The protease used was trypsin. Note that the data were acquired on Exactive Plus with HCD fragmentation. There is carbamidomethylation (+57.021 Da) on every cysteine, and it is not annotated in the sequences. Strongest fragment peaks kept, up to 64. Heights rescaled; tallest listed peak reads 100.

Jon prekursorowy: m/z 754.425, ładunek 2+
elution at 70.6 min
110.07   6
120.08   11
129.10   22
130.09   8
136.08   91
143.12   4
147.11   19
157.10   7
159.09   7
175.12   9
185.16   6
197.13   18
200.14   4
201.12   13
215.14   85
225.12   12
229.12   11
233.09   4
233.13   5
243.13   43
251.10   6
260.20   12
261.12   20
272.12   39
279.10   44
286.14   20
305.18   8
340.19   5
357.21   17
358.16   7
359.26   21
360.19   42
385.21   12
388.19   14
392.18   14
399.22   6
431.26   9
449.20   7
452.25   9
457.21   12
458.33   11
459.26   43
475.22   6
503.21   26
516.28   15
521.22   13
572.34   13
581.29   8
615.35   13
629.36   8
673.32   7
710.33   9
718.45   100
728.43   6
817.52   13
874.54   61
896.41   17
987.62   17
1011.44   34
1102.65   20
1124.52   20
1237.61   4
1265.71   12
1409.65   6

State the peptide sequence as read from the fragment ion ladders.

In neutral form, the 2+ precursor at m/z 754.425 has a mass of 1506.835 Da.

Reading the y ions from the C-terminus, with water plus a proton (19.018) as the start:
y1 147.11: +128.09 = K
y2 260.20: +113.09 = L/I
y3 359.26: +99.06 = V
y4 458.33: +99.07 = V
y6 718.45: +260.12 = a gap consistent with L/I + M(+15.99), or P + Y
y7 817.52: +99.07 = V
y8 874.54: +57.02 = G
y9 987.62: +113.08 = L/I
y10 1102.65: +115.03 = D
y11 1265.71: +163.06 = Y
Interval from the last y ion to the full peptide (MH+): 242.13 = a gap consistent with E + L/I, or K + N

Beginning at a proton (1.007), read the b ions from the N-terminus:
b2 243.13: +242.12 = a gap consistent with E + L/I, or K + N
b4 521.22: +278.09 = a gap consistent with D + Y, or F + M, or M + M(+15.99)

Partial sequence: [242.12 Da]YDLGV[260.12 Da]VVLK. Each L may be isoleucine.

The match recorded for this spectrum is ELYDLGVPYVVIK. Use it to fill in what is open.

- EL: calculated 242.127, observed 242.12
- PY: calculated 260.116, observed 260.12
The peptide's calculated mass is 1506.833 Da.

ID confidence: 99%
Fragment ions: y1-H2O at 129.10, y1-NH3 at 130.09, immonium Y at 136.08, y1 at 147.11, int VP at 197.13, int DL-CO at 201.12, a2 at 215.14, b2-H2O at 225.12, int DL at 229.12, int PY-CO at 233.13, b2 at 243.13, int YD-CO at 251.10, y2 at 260.20, int PY at 261.12, int YD at 279.10, int DLG at 286.14, y3 at 359.26, int VPY at 360.19, b3-H2O at 388.19, int LYD at 392.18, int YDLG at 449.20, y4 at 458.33, int VPYV at 459.26, b4-H2O at 503.21, b4 at 521.22, int PYVVI at 572.34, b6-H2O at 673.32, y6 at 718.45, y7 at 817.52, y8 at 874.54, y9 at 987.62, y10 at 1102.65, y11 at 1265.71
Apparently also in the isolation window: VGDLLDWEEFSAK (2+), giving b2 at 157.10, b3 at 272.12, y3 at 305.18, b4 at 385.21, y4 at 452.25, y5 at 581.29, y6 at 710.33, y7 at 896.41, y8 at 1011.44, y9 at 1124.52, y10 at 1237.61, y12 at 1409.65